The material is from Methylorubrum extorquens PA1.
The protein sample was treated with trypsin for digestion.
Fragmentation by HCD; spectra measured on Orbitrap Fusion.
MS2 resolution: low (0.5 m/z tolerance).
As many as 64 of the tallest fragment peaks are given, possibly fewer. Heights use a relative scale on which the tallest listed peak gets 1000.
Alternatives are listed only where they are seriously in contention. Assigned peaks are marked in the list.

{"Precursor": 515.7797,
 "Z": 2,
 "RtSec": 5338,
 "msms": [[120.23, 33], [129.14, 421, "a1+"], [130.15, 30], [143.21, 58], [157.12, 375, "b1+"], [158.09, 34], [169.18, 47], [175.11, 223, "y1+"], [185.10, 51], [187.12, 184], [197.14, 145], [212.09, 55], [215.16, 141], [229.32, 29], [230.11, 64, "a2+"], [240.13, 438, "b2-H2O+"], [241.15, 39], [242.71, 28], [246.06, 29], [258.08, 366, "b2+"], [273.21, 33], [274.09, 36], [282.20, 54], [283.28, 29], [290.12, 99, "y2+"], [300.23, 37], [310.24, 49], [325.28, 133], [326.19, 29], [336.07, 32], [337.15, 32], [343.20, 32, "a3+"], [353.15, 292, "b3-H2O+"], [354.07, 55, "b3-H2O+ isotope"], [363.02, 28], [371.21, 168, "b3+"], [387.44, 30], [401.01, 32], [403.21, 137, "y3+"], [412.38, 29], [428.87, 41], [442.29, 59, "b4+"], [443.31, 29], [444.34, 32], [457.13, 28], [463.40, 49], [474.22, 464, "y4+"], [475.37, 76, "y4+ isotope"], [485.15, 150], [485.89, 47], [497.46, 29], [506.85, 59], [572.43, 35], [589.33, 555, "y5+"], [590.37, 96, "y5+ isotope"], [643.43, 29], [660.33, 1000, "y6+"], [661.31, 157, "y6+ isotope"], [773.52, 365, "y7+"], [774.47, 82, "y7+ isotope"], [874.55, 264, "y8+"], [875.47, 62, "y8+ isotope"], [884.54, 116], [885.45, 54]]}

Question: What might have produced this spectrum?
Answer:
  [Carbamyl]-LTLADALDR - 0.90